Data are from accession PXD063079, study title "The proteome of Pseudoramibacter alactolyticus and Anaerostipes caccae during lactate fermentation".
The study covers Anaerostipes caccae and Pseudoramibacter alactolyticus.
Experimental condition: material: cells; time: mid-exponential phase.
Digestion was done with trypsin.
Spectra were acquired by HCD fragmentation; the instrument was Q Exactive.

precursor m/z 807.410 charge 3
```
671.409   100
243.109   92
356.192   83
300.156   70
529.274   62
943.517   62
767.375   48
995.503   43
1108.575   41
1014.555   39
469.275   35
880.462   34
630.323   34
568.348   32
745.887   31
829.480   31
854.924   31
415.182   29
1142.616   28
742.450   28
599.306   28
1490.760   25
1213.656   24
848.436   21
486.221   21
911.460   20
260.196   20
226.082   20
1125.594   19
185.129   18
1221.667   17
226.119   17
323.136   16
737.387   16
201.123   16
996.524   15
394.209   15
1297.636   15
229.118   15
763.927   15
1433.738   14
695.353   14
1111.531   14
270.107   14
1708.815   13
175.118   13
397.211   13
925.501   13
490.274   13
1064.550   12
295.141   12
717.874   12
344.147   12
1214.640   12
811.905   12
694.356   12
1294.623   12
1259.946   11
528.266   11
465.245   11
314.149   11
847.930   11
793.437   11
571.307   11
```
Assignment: IADLDAISMGPDILDIHTPQER (confidence 99%)
Calculated mass: 2419.2053 Da; Bonds covered: 15 of 21; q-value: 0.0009; Protein's organism: Pseudoramibacter alactolyticus; Measured neutral mass: 2419.208 Da; Order taken from the database: I1-A2, L4-D5, S8-M9, P11-D12, P19-E21
Assigned peaks: y1 (175.12) | b2 (185.13) | int. GPD (270.11) | b3 (300.16) | int. DLD (344.15) | int. ADLD (415.18) | b5 (528.27) | y4 (529.27) | a6 (571.31) | b6 (599.31) | y5 (630.32) | y13²⁺ (745.89) | y6 (767.38) | y15²⁺ (854.92) | y7 (880.46) | y16²⁺ (911.46) | y8 (995.50) | y9 (1108.58) | y10 (1221.67) | b13-H2O (1294.62) | y12 (1433.74) | y13 (1490.76) | y15 (1708.82)